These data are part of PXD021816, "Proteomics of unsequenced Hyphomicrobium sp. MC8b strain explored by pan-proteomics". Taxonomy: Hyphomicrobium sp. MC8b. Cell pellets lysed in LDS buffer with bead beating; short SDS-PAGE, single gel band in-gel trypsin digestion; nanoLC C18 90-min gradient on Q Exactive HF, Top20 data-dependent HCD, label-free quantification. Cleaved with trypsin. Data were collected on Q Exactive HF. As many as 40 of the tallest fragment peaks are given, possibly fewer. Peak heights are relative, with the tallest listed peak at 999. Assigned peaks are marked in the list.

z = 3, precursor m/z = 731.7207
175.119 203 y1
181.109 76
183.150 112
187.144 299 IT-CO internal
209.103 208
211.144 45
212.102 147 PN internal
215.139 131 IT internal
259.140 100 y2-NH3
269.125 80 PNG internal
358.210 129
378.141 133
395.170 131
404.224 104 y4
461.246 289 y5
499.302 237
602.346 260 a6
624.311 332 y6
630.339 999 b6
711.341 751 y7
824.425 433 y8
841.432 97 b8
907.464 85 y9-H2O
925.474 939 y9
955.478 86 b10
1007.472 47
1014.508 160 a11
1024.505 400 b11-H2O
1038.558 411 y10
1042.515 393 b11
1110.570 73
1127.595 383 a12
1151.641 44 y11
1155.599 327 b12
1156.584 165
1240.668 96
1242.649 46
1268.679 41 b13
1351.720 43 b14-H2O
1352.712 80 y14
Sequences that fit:
1. RAAALM[+15.9949]PNGGSLITLSYGGATR - almost certain
Mods: oxidation on M6; Chemical formula: C93H157N29O30S; Error: +1.4 ppm; Matched intensity: 84%; Bond coverage: 12 of 21; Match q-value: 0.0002; Protein: Enoyl-[acyl-carrier-protein] reductase [NADH] (SAMN04488557_3440, A0A1I7NTP9); Protein positions: 138-159; Neutral mass: 2192.140 Da